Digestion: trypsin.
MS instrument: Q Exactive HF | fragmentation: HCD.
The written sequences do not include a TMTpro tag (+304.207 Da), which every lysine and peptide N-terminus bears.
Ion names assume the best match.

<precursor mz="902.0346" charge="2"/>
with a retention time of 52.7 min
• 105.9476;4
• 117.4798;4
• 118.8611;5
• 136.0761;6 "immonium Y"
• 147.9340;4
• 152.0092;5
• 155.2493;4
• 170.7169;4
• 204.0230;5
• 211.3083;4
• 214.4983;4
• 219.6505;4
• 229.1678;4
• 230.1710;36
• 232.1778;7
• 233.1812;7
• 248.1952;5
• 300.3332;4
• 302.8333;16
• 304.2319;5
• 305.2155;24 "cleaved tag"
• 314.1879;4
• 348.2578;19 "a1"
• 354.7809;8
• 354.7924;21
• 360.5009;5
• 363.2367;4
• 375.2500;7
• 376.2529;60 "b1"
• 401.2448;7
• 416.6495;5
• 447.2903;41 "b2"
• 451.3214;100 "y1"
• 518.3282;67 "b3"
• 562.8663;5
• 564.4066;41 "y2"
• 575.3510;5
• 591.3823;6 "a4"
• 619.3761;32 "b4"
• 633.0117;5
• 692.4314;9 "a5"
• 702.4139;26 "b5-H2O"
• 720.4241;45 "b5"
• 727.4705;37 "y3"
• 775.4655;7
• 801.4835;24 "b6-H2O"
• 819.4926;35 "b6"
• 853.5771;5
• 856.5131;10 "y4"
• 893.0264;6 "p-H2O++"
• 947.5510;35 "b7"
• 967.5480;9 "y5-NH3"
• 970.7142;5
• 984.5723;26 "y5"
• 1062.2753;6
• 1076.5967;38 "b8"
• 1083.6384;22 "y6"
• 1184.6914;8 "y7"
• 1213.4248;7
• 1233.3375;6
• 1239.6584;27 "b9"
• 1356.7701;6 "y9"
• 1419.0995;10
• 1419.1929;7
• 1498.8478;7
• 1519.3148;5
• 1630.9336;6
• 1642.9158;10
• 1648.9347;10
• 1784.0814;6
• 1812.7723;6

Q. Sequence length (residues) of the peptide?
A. A total of 11 residues.

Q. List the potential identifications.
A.
1. AAATTVQEYLK (confidence 99%)